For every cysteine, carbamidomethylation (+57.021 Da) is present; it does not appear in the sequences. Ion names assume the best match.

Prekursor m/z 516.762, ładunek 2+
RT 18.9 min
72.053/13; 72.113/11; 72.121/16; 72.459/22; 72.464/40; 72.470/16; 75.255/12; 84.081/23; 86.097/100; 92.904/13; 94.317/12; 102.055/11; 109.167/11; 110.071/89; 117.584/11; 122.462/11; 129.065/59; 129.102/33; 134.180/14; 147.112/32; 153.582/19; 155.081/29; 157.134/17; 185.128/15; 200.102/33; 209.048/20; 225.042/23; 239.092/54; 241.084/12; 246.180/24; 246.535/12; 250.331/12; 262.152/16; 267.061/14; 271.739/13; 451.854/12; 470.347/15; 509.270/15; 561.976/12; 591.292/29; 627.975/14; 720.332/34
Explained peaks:
147.112: y1
246.180: y2
591.292: y5
720.332: y6
129.065: b2
200.102: b3
129.102: y1-H2O
84.081: imm(K-NH3)
86.097: imm(L/I)
102.055: imm(E)
Best candidate: AGALESEEVK
Conf.: 0.99
Also possible: none in contention
Calculated monoisotopic mass: 1031.5135 Da; Matched intensity: 38%; Cleavages seen: 6 of 9; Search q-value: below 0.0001; Observed mass: 1031.509 Da

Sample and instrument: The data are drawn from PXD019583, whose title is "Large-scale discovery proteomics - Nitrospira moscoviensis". The biological material was derived from Nitrospira moscoviensis. Sample conditions: run type: fraction series; strain: M-1; genome: NZ_CP011801.1; material: cells; medium: NOB mineral salts medium with nitrite; setting: membrane bioreactor, steady state; extract: soluble protein fraction, high pH reversed-phase fractionated; fraction: high pH fraction 8. Proteins were proteolysed with trypsin. Acquisition instrument: Q Exactive.